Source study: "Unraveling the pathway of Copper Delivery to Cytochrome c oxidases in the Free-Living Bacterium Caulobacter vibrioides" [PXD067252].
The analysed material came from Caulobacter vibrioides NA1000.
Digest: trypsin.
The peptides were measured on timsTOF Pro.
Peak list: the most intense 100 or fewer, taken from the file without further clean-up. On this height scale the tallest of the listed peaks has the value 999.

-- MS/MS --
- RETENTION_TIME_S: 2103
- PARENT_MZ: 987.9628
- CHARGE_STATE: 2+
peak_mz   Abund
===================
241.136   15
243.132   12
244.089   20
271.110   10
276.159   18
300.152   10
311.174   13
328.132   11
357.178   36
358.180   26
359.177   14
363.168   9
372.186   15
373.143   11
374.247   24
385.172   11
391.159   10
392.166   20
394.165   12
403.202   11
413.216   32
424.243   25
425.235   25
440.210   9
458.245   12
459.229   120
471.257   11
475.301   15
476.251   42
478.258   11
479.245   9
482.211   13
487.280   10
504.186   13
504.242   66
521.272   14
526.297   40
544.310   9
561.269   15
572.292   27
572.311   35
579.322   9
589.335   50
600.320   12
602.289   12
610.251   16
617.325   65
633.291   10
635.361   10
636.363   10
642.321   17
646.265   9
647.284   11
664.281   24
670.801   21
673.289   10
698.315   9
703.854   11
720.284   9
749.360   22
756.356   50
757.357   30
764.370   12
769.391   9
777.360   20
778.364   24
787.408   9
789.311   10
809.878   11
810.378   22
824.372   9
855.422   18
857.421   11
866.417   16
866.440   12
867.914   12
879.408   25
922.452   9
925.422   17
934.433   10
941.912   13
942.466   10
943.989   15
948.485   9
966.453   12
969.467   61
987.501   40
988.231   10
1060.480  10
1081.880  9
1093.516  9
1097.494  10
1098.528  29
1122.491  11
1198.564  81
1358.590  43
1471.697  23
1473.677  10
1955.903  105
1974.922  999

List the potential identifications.
GGELFLC(+57.02)TQNVDDLHEK (near certain)

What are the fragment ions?
244.089 b3
276.159 y2
300.152 internal GEL
357.178 b4
413.216 y3
476.251 a5
504.186 internal C(+57.02)TQN
504.242 b5
526.297 y4
589.335 a6
617.325 b6
670.801 y11-H2O++
749.360 a7
756.356 y6
757.357 y6 isotope
777.360 b7
809.878 y13++
855.422 y7
857.421 y14-H2O++
866.417 y14++
969.467 y8
1198.564 y10
1358.590 y11
1471.697 y12
1974.922 precursor

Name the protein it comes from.
NAD-dependent protein deacylase (cobB, Q9A2S6), residues 86 to 102.

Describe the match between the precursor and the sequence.
We calculate m/z 987.9649, so the error is -2.1 ppm.

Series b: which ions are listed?
b3, b4, b5, b6 and b7.

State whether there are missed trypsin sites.
No site was missed.